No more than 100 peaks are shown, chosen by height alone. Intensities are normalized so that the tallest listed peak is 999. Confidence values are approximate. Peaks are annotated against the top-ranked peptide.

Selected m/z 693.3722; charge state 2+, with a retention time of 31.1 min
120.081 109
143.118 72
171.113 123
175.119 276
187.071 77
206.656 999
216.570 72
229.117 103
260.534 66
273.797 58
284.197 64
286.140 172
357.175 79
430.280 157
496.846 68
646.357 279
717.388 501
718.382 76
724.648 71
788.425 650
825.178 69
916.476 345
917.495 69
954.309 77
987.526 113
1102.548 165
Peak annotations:
mz,ion
788.425,y8
717.388,y7
916.476,y9
646.357,y6
175.119,y1
286.140,int. GLD
1102.548,y11
430.280,y4
171.113,b2
987.526,y10
229.117,int. LD
357.175,int. GLDA
187.071,int. DA
143.118,a2
284.197,b3
Plausible peptides:
1) LGLDAQAASEAAIR, 99%
Mods: none
Chemical formula: C58H100N18O21
Theoretical neutral mass: 1384.7310 Da
Precursor mass error: -0.9 ppm
Share of listed intensity explained: 65%
Protein's organism: Pyrococcus furiosus

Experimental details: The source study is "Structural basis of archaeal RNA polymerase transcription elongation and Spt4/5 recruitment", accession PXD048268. Derived from Pyrococcus furiosus. Sample conditions: material: His-tag affinity eluate from cell lysate; genotype: His-tagged rpoD (RNA polymerase subunit D); treatment: pulldown bait: His-tagged RNA polymerase; time: 12 hours growth; medium: half-strength SME with yeast extract, peptone, pyruvate; setting: 95 °C, anaerobic. Digestion of the proteins employed trypsin. Which instrument? Q Exactive HF.